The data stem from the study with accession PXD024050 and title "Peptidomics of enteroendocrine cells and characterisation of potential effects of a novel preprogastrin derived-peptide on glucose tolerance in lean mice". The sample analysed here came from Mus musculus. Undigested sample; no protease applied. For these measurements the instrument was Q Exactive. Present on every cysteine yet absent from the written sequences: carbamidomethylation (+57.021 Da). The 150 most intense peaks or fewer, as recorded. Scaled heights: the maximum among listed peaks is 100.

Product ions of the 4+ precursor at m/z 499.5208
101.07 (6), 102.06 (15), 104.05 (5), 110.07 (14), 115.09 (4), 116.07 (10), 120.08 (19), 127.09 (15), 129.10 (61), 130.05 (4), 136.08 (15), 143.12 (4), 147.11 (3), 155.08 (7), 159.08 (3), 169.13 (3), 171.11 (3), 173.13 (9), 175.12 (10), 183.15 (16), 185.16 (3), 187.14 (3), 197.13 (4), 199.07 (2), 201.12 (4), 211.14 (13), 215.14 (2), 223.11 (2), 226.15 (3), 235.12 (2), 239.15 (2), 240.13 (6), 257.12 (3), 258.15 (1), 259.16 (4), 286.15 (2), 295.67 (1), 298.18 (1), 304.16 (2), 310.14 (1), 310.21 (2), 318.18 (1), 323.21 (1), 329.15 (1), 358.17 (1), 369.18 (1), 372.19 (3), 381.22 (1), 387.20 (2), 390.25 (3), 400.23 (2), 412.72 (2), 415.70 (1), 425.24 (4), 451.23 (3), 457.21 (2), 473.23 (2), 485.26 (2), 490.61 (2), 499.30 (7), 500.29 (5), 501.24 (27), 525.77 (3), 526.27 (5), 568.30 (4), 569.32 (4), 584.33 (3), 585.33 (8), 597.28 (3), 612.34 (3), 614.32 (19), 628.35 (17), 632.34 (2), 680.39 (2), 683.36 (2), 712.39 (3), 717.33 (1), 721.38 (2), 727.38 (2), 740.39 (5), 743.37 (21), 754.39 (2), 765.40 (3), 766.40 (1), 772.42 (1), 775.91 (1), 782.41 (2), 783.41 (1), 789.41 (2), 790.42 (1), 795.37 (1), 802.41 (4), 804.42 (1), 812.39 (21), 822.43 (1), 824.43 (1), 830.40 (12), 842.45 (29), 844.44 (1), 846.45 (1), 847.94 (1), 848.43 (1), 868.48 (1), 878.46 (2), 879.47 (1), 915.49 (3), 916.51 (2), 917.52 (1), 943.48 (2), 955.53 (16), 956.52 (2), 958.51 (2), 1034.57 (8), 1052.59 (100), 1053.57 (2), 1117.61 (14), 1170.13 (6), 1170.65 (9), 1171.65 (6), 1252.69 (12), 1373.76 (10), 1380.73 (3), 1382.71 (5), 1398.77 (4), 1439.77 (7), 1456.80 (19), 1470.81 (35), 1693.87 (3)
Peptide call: RETNLESLPLVDTHSKR [very strong]
Precursor mass error: -0.2 ppm
Intensity explained: 48%
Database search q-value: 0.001
Observed mass: 1994.054 Da
Stretches of unproven order: R1-E2, T13-H14, S15-K16
Matched peaks: 102.06 is imm E, 110.07 is imm H, 173.13 is internal SL-CO, 175.12 is y1, 183.15 is internal LP-CO, 201.12 is internal SL, 211.14 is internal LP, 286.15 is b2, 298.18 is internal SLP, 310.21 is internal PLV, 369.18 is b3-H2O, 372.19 is b6 2+, 387.20 is b3, 390.25 is y3, 412.72 is y7-H2O 2+, 415.70 is b7 2+, 425.24 is internal PLVD, 501.24 is b4, 568.30 is b10-H2O 2+, 614.32 is b5, 628.35 is y5, 743.37 is b6, 802.41 is a7, 812.39 is b7-H2O, 824.43 is y7-H2O, 830.40 is b7, 842.45 is y7, 846.45 is y15-H2O 2+, 915.49 is a8, 943.48 is b8, 955.53 is y8, 1034.57 is y9-H2O, 1052.59 is y9, 1252.69 is b11